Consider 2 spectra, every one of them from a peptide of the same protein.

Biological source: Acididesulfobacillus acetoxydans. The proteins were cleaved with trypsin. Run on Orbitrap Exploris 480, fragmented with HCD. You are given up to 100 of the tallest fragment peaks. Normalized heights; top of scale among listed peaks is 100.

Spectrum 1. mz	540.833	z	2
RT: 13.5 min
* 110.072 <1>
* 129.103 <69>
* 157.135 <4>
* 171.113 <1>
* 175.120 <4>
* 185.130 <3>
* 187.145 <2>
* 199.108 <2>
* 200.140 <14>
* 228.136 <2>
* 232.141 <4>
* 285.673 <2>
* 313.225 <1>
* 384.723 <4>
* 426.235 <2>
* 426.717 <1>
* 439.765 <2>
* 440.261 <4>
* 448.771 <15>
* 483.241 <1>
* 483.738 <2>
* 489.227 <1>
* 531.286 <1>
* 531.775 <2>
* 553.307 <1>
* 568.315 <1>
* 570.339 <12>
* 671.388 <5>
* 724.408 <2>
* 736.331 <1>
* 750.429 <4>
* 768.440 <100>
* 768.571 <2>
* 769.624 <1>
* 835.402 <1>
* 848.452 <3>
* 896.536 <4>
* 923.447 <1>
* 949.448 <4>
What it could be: {"LAKPTPANLR": "99%"}
Peak annotations:
m/z 175.12: y(1) +R
m/z 570.34: y(5)
m/z 285.67: y(5)++
m/z 671.39: y(6) +T
m/z 768.44: y(7) +P
m/z 384.72: y(7)++
m/z 896.54: y(8) +K
m/z 448.77: y(8)++
m/z 185.13: b(2) +LA
m/z 313.23: b(3) +K
m/z 553.31: y(5)-NH3
m/z 750.43: y(7)-H2O
m/z 439.77: y(8)-H2O++
m/z 440.26: y(8)-NH3++
m/z 157.14: a(2)
m/z 171.11: internal PT-CO
m/z 199.11: internal PT
m/z 200.14: internal AK
m/z 228.14: internal NL

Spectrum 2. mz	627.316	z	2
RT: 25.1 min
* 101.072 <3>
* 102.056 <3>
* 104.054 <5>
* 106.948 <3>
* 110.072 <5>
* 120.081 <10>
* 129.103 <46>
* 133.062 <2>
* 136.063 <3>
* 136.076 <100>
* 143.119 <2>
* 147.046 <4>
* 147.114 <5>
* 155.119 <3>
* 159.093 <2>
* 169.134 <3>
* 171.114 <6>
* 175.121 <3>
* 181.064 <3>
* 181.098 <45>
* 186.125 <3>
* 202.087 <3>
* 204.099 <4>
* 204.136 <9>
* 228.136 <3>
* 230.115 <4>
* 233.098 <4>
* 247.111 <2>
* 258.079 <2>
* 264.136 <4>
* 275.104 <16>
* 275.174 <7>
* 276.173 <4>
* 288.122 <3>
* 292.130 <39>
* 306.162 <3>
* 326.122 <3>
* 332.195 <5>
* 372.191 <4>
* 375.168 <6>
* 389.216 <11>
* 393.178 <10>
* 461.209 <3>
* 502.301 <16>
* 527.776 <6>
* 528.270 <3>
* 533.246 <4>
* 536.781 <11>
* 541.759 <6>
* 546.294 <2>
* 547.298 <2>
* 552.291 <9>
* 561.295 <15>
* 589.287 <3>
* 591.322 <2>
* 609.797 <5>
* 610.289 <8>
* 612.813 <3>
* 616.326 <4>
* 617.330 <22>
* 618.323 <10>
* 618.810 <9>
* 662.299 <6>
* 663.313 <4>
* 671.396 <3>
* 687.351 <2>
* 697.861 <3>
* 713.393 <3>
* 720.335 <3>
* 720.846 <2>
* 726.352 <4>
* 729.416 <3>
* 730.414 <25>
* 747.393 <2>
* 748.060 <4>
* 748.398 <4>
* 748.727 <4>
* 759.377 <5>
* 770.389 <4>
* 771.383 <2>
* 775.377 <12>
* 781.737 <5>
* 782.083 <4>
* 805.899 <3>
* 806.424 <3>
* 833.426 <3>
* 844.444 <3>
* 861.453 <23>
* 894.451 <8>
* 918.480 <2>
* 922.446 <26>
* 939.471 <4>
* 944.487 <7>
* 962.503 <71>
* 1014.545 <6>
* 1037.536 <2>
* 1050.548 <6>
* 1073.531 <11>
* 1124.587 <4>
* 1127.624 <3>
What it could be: {"YQTMLDLNAGK": "99%"}
Peak annotations:
m/z 147.11: y(1) +K
m/z 204.14: y(2) +G
m/z 275.17: y(3) +A
m/z 389.22: y(4) +N
m/z 502.30: y(5) +L
m/z 617.33: y(6) +D
m/z 730.41: y(7) +L
m/z 861.45: y(8) +M
m/z 962.50: y(9) +T
m/z 292.13: b(2) +YQ
m/z 393.18: b(3) +T
m/z 129.10: y(1)-H2O
m/z 186.13: y(2)-H2O
m/z 372.19: y(4)-NH3
m/z 713.39: y(7)-NH3
m/z 944.49: y(9)-H2O
m/z 1073.53: y(10)-NH3
m/z 536.78: y(10)-H2O++
m/z 275.10: b(2)-NH3
m/z 375.17: b(3)-H2O
m/z 264.14: a(2)
m/z 228.14: internal LN
m/z 230.12: internal QT
m/z 233.10: internal TM
m/z 461.21: internal TMLD
m/z 101.07: immonium Q
m/z 104.05: immonium M
m/z 136.08: immonium Y

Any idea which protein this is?
Adenylyl-sulfate reductase (DEACI_0465, A0A8S0XAH9).

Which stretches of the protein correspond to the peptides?
LAKPTPANLR (291-300), YQTMLDLNAGK (302-312).

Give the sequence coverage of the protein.
21 of 629 residues; coverage 3%.